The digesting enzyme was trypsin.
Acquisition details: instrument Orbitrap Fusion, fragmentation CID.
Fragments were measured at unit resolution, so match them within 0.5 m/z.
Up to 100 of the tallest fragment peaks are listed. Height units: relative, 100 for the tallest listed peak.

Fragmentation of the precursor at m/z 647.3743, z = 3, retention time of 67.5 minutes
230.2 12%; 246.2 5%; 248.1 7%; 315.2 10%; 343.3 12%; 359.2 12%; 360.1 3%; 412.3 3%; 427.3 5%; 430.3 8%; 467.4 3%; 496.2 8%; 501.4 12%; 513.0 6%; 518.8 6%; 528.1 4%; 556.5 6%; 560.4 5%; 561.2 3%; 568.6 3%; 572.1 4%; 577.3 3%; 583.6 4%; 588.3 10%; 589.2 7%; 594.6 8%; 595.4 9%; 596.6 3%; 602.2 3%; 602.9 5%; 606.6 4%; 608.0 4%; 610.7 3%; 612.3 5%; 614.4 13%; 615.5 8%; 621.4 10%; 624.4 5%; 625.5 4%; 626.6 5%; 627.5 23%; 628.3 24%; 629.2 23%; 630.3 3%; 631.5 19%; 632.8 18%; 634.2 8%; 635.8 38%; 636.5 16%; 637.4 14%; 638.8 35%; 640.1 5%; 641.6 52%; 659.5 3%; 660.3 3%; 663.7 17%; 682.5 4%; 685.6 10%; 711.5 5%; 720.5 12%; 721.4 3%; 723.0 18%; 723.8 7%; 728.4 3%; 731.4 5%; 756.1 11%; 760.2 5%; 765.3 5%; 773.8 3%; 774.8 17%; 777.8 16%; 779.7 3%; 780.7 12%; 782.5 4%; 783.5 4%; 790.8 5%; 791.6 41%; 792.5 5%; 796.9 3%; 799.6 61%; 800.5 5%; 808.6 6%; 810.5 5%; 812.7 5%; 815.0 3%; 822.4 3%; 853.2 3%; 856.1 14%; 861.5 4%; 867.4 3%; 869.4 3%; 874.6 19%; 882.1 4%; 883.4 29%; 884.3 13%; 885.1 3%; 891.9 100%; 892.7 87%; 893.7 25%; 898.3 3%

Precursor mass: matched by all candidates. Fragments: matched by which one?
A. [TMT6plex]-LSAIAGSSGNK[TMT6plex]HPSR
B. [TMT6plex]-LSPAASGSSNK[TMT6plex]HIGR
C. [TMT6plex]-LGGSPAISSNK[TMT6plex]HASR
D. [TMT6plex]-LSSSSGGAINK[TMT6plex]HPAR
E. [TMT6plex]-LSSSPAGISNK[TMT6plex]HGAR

The answer is A, [TMT6plex]-LSAIAGSSGNK[TMT6plex]HPSR. For the b and y ions, the match counts are 19 for A, 6 for B, 5 for C, 10 for D and 7 for E.

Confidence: 0.99
What each peak is: 315.2 [a1], 343.3 [b1], 359.2 [y3], 360.1 [y3 iso1], 430.3 [b2], 496.2 [y4], 501.4 [b3], 614.4 [b4], 628.3 [y10 2+], 641.6 [p-H2O 3+], 685.6 [b5], 720.5 [y12 2+], 723.0 [b11 2+], 756.1 [y13 2+], 791.6 [b12 2+], 799.6 [y14 2+], 874.6 [b14-H2O 2+], 883.4 [b14 2+]